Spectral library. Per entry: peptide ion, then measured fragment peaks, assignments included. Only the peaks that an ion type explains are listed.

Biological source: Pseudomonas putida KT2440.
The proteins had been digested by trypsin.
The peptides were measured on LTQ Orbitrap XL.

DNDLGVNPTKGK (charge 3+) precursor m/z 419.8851
[87.056] 139 "imm N"
[88.040] 305 "a1"
[129.102] 999 "y1-H2O"
[147.112] 157 "y1"
[157.097] 193 "int(GV)"
[213.049] 34 "b2-NH3"
[230.076] 231 "b2"
[265.668] 83 "y5++"
[286.138] 37 "int(DLG)"
[322.688] 163 "y6++"
[328.076] 33 "b3-NH3"
[345.103] 174 "b3"
[400.734] 240 "y8++"
[530.327] 629 "y5"
[644.369] 323 "y6"
[800.467] 73 "y8"
Match probability: 0.99

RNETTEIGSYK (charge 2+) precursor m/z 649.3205
[129.102] 823 "y1-H2O"
[130.086] 246 "y1-NH3"
[136.075] 999 "imm Y"
[147.112] 930 "y1"
[310.174] 437 "y2"
[454.225] 249 "y4"
[567.312] 189 "y5"
[640.319] 555 "precursor-H2O++"
[640.810] 776 "precursor-NH3++"
[731.331] 651 "b6"
[844.418] 144 "b7"
[901.426] 131 "b8"
[988.466] 511 "b9"
[1123.525] 201 "y10-H2O"
[1151.534] 315 "b10"
Match probability: 0.99